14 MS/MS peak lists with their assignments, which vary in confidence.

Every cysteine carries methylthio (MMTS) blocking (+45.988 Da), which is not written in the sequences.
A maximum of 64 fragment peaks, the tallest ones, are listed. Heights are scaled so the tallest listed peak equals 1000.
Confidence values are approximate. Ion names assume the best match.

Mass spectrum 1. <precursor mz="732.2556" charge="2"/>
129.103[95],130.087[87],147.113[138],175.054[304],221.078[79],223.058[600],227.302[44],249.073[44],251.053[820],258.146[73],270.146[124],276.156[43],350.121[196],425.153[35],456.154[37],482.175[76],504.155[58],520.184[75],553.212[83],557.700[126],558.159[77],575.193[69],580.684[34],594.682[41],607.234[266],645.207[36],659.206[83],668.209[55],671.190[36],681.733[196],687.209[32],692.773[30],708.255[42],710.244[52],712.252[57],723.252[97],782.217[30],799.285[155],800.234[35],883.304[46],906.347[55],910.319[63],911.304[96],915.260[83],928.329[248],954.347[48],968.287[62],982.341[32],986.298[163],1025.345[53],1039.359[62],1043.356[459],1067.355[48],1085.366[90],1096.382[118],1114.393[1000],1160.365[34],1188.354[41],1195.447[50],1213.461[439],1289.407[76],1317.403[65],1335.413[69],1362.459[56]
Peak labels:
y1-H2O 129.10
y1-NH3 130.09
y1 147.11
int(CV-CO) 221.08
a2 223.06
int(CV) 249.07
b2 251.05
y2-H2O 258.15
y2 276.16
b3 350.12
y3 425.15
b8^2+ 456.15
y4 482.18
b10^2+ 520.18
y5 553.21
y10^2+ 557.70
b11^2+ 594.68
y11^2+ 607.23
b12^2+ 659.21
y12^2+ 681.73
b6 687.21
prec-H2O^2+ 723.25
a8 883.30
y8 906.35
b8 911.30
a9 954.35
b9 982.34
y9-H2O 1025.35
b10 1039.36
y9 1043.36
y10-H2O 1096.38
y10 1114.39
a11 1160.37
b11 1188.35
y11-H2O 1195.45
y11 1213.46
a12 1289.41
b12 1317.40
y12 1362.46
Best hit: TCVADESHAGCEK + a sodium ion in place of a proton (+21.982 Da) (site open) 90%
Protein match: Albumin (ALB, P02769)

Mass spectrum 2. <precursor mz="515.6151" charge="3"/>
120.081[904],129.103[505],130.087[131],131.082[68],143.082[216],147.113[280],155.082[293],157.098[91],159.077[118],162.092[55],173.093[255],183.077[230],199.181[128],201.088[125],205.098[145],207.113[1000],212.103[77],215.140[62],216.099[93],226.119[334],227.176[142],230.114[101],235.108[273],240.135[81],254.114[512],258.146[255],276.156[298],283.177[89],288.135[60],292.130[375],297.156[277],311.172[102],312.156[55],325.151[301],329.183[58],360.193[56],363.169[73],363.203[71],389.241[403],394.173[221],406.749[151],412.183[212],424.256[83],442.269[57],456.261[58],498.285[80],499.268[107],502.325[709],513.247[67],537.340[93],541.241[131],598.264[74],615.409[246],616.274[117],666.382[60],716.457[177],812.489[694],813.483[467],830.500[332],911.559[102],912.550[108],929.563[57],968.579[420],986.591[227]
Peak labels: none
Best hit: unidentified

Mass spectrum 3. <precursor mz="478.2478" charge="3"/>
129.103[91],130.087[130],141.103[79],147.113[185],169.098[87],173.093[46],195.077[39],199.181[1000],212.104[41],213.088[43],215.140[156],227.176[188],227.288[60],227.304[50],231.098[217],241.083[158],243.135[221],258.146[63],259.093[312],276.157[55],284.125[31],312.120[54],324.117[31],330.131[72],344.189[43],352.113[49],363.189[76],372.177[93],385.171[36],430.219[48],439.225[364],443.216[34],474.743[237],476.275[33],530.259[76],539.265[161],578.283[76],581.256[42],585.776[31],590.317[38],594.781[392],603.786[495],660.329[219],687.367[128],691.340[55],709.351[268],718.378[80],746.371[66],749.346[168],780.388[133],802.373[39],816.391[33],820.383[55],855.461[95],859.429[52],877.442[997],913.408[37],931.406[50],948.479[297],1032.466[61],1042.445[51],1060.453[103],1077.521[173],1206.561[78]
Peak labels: none
Best hit: no peptide assigned

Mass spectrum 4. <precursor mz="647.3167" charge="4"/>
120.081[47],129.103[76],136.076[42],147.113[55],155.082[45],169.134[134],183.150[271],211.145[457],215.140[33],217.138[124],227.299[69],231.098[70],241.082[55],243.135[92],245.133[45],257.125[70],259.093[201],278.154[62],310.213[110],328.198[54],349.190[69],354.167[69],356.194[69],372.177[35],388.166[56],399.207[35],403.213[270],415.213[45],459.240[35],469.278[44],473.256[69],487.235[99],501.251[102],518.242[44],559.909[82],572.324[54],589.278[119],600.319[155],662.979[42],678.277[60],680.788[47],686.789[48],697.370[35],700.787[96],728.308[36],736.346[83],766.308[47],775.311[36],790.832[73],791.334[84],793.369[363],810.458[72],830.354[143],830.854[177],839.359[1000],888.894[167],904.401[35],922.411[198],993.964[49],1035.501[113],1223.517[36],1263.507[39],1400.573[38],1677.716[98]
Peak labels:
y1-H2O 129.10
imm. Y 136.08
y1 147.11
a2 217.14
b2 245.13
int(GAAG) 257.13
y2 278.15
int(VPL) 310.21
y3 415.21
a6 473.26
b6 501.25
y14^3+ 559.91
a7 572.32
b7 600.32
y17^3+ 662.98
b8 697.37
b9 810.46
y14-H2O^2+ 830.35
y14-NH3^2+ 830.85
y14^2+ 839.36
y15^2+ 888.89
y17^2+ 993.96
y14 1677.72
Best hit: IMGAAGVPLVPGYHGHEQDID[Methyl]HMK 15%; IMGAAGVPLVPGYHGHEQD[Methyl]IDHMK 15%; IMGAAGVPLVPGYHGHE[Methyl]QDIDHMK 5%; anything else 65%
Same sequence; the site is what is uncertain.

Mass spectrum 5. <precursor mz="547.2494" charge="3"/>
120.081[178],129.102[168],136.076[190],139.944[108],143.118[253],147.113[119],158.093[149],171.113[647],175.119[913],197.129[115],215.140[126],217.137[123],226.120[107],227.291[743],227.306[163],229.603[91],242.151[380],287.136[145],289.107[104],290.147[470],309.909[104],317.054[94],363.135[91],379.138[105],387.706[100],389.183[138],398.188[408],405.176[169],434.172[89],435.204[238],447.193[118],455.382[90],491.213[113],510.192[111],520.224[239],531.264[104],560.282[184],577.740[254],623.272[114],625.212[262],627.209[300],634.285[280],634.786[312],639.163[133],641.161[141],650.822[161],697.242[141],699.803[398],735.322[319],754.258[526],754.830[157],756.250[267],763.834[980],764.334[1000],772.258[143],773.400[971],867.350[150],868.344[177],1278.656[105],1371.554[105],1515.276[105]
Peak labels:
a2 143.12
y1-NH3 158.09
b2 171.11
y1 175.12
int(PQ) 226.12
b3 242.15
y2-NH3 287.14
y3 435.20
y8^2+ 520.22
y4-NH3 531.26
y9^2+ 577.74
y10^2+ 634.29
y10^2+ isotope 634.79
y11^2+ 699.80
y12^2+ 735.32
y13-H2O^2+ 754.83
y13^2+ 763.83
y13^2+ isotope 764.33
y6 773.40
b8 867.35
Best hit: LGAMLDEDPQLMER and a sodium ion in place of a proton (+21.982 Da), position not fixed by the fragments 90%
Protein match: Phragmoplastin DRP1C (DRP1C, Q8LF21)

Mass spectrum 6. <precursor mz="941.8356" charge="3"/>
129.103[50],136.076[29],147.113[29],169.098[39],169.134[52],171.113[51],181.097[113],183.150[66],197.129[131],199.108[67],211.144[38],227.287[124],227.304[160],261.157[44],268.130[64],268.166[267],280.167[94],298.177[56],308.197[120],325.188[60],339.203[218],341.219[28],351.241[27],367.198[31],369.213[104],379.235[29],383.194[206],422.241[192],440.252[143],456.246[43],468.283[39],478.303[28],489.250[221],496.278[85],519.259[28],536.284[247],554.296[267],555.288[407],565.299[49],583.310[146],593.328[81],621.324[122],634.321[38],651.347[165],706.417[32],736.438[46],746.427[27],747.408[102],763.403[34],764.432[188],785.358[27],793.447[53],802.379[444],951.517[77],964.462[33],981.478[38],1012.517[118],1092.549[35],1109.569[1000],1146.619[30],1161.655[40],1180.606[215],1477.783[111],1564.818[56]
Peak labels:
y1-H2O 129.10
y1 147.11
int(AP) 169.10
a2 169.13
int(VA) 171.11
int(PT-H2O) 181.10
int(PI-CO) 183.15
b2 197.13
int(PT) 199.11
int(PI) 211.14
y2 261.16
b3 268.17
int(ISP-H2O) 280.17
int(ISP) 298.18
int(PIP) 308.20
int(NPI) 325.19
b4 339.20
int(PTVA) 369.21
int(APPI) 379.24
int(PVAD) 383.19
b5-H2O 422.24
b5 440.25
int(PIPVA) 478.30
y4 489.25
int(PVADI) 496.28
b6-H2O 536.28
b6 554.30
y10^2+ 555.29
int(PVADIS) 583.31
int(PIPVAD) 593.33
int(PPIPSE) 621.32
b7-NH3 634.32
b7 651.35
a8 736.44
b8-H2O 746.43
b8-NH3 747.41
b8 764.43
y7-NH3 785.36
y7 802.38
y9 1012.52
y10-NH3 1092.55
y10 1109.57
b12 1146.62
y11 1180.61
y14 1477.78
y15 1564.82
Best hit: [Delta:H(2)C(2)]-IGAATNPIPVADISPTVAPPIPSEPMNK 90%
Share of listed intensity explained: 87%

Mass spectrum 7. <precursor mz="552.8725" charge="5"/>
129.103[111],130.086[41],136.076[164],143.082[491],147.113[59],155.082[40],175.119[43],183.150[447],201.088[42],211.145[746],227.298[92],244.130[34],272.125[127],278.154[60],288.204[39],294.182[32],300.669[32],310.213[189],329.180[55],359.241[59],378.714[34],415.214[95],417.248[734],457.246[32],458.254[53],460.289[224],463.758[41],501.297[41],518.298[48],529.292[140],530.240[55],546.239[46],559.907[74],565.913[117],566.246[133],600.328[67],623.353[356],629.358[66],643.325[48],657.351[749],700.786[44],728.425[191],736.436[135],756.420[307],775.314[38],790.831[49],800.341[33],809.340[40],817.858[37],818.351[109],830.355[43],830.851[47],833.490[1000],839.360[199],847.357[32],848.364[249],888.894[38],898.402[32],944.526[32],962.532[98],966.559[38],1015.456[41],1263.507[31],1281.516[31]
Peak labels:
y1-H2O 129.10
y1-NH3 130.09
imm. Y 136.08
y1 147.11
y2 278.15
b6^2+ 300.67
int(VPL) 310.21
b7^2+ 329.18
b8^2+ 378.71
y3 415.21
b4 458.25
a5 501.30
b5 529.29
y4 530.24
y14^3+ 565.91
y14^3+ isotope 566.25
b6 600.33
a7 629.36
y5 643.33
b7 657.35
a8 728.43
b8 756.42
y14-H2O^2+ 839.36
y14^2+ 848.36
y15-H2O^2+ 888.89
b10 966.56
y8 1015.46
Best hit: RIMGAAGVPLVP[Oxidation]GYHGH[Oxidation]EQDIDHMK 15%; RIMGAAGVPLVP[Oxidation]GYH[Oxidation]GHEQDIDHMK 15%; RIMGAAGVPLVPGYH[Oxidation]GH[Oxidation]EQDIDHMK 10%; anything else 60%
Same sequence; the site is what is uncertain.

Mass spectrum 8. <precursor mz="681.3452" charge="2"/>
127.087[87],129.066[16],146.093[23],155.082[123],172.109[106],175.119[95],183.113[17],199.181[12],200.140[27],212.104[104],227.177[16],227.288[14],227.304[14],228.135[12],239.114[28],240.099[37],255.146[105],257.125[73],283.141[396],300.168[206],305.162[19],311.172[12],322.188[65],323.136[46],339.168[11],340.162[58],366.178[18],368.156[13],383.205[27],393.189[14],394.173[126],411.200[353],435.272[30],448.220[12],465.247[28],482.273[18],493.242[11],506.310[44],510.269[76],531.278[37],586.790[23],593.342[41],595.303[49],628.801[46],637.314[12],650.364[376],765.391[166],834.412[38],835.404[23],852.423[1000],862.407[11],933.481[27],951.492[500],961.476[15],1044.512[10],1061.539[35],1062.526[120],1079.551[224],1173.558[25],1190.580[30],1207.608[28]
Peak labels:
a2 127.09
b2 155.08
y1 175.12
int(QV-CO) 200.14
int(QV) 228.14
a3 255.15
int(QQ) 257.13
b3 283.14
y2-NH3 305.16
y2 322.19
a4 383.21
b4-H2O 393.19
b4-NH3 394.17
b4 411.20
y3 435.27
a5 482.27
b5-NH3 493.24
y4 506.31
b5 510.27
y10-H2O^2+ 531.28
y5 593.34
y11-H2O^2+ 595.30
y6 650.36
y7 765.39
y8-H2O 834.41
y8-NH3 835.40
y8 852.42
y9-H2O 933.48
y9 951.49
y10-H2O 1061.54
y10-NH3 1062.53
y10 1079.55
y11-NH3 1190.58
y11 1207.61
Best hit: [Delta:H(2)C(2)]-AGQQVSDGSALFR 80%; anything else 20%

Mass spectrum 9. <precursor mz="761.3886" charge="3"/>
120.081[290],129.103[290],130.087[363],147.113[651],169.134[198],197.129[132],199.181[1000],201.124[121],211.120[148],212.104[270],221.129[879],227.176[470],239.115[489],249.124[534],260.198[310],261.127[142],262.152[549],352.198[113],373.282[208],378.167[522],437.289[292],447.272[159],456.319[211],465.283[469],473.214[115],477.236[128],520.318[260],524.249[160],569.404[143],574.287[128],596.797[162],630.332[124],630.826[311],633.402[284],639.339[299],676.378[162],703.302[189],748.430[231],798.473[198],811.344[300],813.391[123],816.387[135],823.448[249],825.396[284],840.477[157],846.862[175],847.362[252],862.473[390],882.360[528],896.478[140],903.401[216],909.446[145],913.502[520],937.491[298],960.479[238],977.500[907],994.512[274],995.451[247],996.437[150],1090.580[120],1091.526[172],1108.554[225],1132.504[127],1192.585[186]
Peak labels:
imm. F 120.08
y1-H2O 129.10
y1-NH3 130.09
y1 147.11
a2 199.18
int(TH-CO) 211.12
int(PN) 212.10
b2 227.18
int(TH) 239.12
y2 260.20
int(IM[Oxidation]) 261.13
int(ITH) 352.20
y3 373.28
a4 437.29
b4-H2O 447.27
y4-CH4SO 456.32
b4 465.28
int(PNFN) 473.21
y4 520.32
y5-CH4SO 569.40
b11^2+ 596.80
y5 633.40
b6 676.38
y6 748.43
y7-CH4SO 798.47
b7 823.45
y7 862.47
y16^2+ 909.45
y8-CH4SO 913.50
b8 937.49
y8-NH3 960.48
y8 977.50
b9 994.51
y9 1090.58
b10 1091.53
b11 1192.59
Best hit: IITHPNFNGN[Ammonia-loss]TLDNDIM[Oxidation]LIK 70%; anything else 30%

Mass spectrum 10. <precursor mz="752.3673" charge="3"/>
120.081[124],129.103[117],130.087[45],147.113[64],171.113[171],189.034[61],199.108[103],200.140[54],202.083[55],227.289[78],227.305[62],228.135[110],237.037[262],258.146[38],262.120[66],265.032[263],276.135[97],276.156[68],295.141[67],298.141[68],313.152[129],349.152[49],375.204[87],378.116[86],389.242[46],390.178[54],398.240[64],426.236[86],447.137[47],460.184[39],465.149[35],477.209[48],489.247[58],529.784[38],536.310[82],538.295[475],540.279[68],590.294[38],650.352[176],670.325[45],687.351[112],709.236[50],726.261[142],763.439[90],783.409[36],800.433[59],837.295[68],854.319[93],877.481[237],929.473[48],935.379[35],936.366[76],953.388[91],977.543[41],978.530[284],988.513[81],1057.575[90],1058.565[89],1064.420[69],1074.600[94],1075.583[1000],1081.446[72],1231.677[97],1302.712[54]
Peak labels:
imm. F 120.08
y1-H2O 129.10
y1-NH3 130.09
y1 147.11
int(VA) 171.11
int(PT) 199.11
int(QV-CO) 200.14
int(SN) 202.08
int(QV) 228.14
a2 237.04
y2-H2O 258.15
int(NF) 262.12
b2 265.03
int(FQ) 276.14
y2 276.16
int(PTN-H2O) 295.14
int(PTN) 313.15
int(SNF) 349.15
int(FQV) 375.20
b3 378.12
y3 389.24
int(NFQ) 390.18
int(PTNI) 426.24
b4-H2O 447.14
b4 465.15
int(SNFQ) 477.21
int(NFQV) 489.25
y9-NH3^2+ 529.78
y4 536.31
y9^2+ 538.30
int(PTNIN) 540.28
y5 650.35
int(PTNINF) 687.35
b6-NH3 709.24
b6 726.26
y6 763.44
b7-NH3 837.30
b7 854.32
y7 877.48
b8-H2O 935.38
b8-NH3 936.37
b8 953.39
y8 978.53
y9-H2O 1057.58
y9-NH3 1058.57
b10-NH3 1064.42
y9 1075.58
b10 1081.45
y11 1231.68
y12 1302.71
Best hit: DCLSNFQVAGVPTNINFLQ[Deamidated]K 99%
Share of listed intensity explained: 88%

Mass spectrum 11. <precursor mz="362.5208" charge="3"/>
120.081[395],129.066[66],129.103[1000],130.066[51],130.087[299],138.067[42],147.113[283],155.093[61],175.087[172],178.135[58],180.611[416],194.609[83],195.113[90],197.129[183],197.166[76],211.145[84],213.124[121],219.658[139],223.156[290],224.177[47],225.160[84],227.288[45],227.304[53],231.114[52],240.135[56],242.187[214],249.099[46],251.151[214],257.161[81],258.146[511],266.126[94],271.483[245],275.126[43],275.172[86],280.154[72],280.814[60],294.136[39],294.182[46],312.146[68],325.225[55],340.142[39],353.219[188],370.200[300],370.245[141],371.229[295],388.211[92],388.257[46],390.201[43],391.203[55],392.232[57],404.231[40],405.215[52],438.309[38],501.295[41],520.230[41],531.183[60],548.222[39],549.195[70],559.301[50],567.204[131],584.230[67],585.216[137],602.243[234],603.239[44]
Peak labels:
y1-H2O 129.10
y1-NH3 130.09
y1 147.11
b2-H2O 224.18
b2-NH3 225.16
b2 242.19
y2-H2O 257.16
y2-NH3 258.15
y2 275.17
b3-H2O 353.22
b3 371.23
y3 390.20
y5-H2O 584.23
y5-NH3 585.22
y5 602.24
Best hit: KLEIDD[Dehydrated]DQK 45%; KLEID[Dehydrated]DDQK 45%; anything else 10%
Same sequence; the site is what is uncertain.

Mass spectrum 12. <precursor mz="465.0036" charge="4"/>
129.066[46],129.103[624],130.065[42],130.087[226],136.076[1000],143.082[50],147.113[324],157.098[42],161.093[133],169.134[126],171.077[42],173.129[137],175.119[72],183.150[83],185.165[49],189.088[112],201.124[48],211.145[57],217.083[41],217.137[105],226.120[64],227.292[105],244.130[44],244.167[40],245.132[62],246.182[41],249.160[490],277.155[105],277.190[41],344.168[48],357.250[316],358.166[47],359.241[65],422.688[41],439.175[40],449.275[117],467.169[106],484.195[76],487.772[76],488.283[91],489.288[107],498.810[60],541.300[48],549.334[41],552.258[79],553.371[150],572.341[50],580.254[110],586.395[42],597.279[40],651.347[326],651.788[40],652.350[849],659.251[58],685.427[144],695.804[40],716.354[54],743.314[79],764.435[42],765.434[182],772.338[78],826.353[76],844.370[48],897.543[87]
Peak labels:
y1-H2O 129.10
y1-NH3 130.09
imm. Y 136.08
y1 147.11
y5^2+ 277.19
y3 357.25
b6-NH3^2+ 422.69
y8^2+ 449.28
b3-NH3 467.17
b3 484.20
y9^2+ 498.81
y10^2+ 549.33
y5 553.37
b4-NH3 580.25
b4 597.28
b5-NH3 743.31
b6-NH3 844.37
y8 897.54
Best hit: QW[Dioxidation]HLYTVTDKPVPIK 85%; anything else 15%
Share of listed intensity explained: 42%

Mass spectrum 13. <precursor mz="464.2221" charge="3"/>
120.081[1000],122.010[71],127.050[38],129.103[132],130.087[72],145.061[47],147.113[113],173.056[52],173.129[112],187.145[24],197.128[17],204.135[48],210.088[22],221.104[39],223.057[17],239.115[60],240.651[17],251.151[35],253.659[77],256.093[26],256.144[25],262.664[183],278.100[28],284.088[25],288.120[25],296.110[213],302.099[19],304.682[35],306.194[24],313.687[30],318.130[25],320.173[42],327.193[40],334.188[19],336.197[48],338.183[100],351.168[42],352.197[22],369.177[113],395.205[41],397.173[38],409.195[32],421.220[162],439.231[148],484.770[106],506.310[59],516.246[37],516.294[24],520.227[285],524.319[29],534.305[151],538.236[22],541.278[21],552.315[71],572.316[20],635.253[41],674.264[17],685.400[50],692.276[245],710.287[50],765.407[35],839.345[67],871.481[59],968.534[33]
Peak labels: none
Best hit: none found

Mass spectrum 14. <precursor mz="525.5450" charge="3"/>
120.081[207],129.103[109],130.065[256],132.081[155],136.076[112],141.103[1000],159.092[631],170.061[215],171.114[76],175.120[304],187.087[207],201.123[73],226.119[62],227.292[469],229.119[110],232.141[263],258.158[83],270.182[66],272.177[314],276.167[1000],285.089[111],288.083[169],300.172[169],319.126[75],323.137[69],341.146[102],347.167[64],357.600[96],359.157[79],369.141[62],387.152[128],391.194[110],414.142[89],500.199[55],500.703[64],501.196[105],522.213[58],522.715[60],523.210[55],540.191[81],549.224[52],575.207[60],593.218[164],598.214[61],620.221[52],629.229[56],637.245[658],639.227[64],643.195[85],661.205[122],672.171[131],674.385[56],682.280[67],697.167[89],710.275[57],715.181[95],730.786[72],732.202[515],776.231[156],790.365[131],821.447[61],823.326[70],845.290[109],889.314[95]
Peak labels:
imm. W 159.09
y1 175.12
y2-H2O 258.16
int(GVI) 270.18
a2 272.18
y2 276.17
int(DDG) 288.08
b2 300.17
y5^2+ 319.13
int(DDGV) 387.15
y3 391.19
y9^2+ 523.21
y4 540.19
y5-NH3 620.22
y11-H2O^2+ 629.23
y5 637.25
y6 776.23
y7 889.31
Best hit: LWDDGVIDPCDTR + an aluminium ion in place of three protons (+23.958 Da) (site open) 90%

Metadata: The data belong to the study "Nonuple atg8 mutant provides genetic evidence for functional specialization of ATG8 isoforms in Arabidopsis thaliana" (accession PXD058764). Origin (species): Arabidopsis thaliana. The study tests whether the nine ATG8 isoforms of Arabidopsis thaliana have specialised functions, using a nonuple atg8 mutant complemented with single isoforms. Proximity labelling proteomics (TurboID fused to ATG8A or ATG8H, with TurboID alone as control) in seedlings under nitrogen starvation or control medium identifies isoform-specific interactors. Seedlings in ½ MS or nitrogen-free ½ MS overnight, 50 µM biotin 1 h; streptavidin pull-down, on-bead trypsin digestion; nanoLC C18 120 min gradient, Orbitrap Exploris 480 DDA with FAIMS (CV −45/−60/−75 V). Experimental condition: strain: Col-0; material: seedlings, 7-day-old; extract: streptavidin pull-down of biotinylated proteins, on-bead trypsin digest. For digestion, trypsin was used. Precursors were fragmented using HCD; instrument: Orbitrap Exploris 480.